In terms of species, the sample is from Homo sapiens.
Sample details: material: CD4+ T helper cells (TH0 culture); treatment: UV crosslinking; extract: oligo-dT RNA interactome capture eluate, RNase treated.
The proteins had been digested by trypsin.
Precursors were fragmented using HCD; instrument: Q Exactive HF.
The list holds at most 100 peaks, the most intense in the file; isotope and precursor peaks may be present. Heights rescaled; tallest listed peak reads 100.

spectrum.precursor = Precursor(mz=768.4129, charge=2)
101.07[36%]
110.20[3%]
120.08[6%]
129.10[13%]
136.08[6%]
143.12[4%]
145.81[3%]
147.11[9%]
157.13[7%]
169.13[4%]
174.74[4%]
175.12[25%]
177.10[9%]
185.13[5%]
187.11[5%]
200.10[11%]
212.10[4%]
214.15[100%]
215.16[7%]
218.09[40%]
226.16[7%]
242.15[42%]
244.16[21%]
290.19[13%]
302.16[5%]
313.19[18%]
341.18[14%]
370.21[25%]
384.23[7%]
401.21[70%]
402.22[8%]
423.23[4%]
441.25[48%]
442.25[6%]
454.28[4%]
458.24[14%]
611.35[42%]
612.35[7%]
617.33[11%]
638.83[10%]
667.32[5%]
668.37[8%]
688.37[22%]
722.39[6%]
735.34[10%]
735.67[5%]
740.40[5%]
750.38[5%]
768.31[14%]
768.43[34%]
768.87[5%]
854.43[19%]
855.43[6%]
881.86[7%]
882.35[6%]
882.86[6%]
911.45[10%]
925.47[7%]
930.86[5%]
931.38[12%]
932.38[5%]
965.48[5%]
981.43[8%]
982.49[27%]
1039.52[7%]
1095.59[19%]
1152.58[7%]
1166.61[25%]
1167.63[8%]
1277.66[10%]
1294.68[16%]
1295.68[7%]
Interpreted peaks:
y1	175.12
y3	401.21
y5	611.35
y6	740.40
y7	854.43
y8	982.49
y9	1095.59
y10	1166.61
y11	1294.68
b2	242.15
b3	370.21
b4	441.25
b8	925.47
y6-H2O	722.39
y8-NH3	965.48
y11-NH3	1277.66
y11-H2O²⁺	638.83
a1	101.07
a2	214.15
internal AL-CO	157.13
internal AL	185.13
internal QA	200.10
internal LQA	313.19
a2 isotope	215.16
y3 isotope	402.22
b4 isotope	442.25
y5 isotope	612.35
y7 isotope	855.43
y11 isotope	1295.68
Peptide matches:
  [Carbamidomethyl]-ALQALQNEPIPER, likely, 70%
Precursor neutral mass: 1534.811 Da